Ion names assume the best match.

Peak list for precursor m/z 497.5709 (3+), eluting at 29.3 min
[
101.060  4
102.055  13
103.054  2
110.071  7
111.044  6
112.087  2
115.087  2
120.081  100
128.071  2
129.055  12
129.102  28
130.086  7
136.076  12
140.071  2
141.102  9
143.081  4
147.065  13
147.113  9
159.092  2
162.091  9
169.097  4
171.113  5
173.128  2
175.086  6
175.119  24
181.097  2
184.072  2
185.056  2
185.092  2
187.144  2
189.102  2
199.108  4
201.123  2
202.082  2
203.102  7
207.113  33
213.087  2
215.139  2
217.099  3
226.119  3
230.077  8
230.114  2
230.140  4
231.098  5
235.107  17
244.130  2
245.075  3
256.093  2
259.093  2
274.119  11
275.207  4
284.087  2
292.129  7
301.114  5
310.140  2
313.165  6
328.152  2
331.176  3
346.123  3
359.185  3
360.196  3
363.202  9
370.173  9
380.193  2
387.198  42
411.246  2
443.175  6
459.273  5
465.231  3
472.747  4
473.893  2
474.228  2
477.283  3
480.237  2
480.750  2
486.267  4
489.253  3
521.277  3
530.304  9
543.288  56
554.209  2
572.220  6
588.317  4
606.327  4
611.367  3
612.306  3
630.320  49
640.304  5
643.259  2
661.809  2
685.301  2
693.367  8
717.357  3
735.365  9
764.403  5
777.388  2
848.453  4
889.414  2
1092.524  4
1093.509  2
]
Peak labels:
y1 +K: 147.113
y2 +K: 275.207
y3 +W(ox): 477.283
y4 +E: 606.327
y5 +E: 735.365
y6 +I: 848.453
y7^2 +E: 489.253
y8 +D: 1092.524
y10^2 +TE: 661.809
y11^3 +P: 473.893
b2 +AP: 169.097
b6: 643.259
y1-H2O: 129.102
y1-NH3: 130.086
y3-H2O: 459.273
y4-H2O: 588.317
y5-H2O: 717.357
y5-H2O^2: 359.185
a2: 141.102
imm. E: 102.055
imm. W: 159.092
y11^3 iso1: 474.228
Top candidate: APTEDEIEEW(ox)KK - about even

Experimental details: The specimen is from Drosophila melanogaster. The peptides result from digestion with trypsin. The fragmentation method was HCD, and the measurements were made on Q Exactive.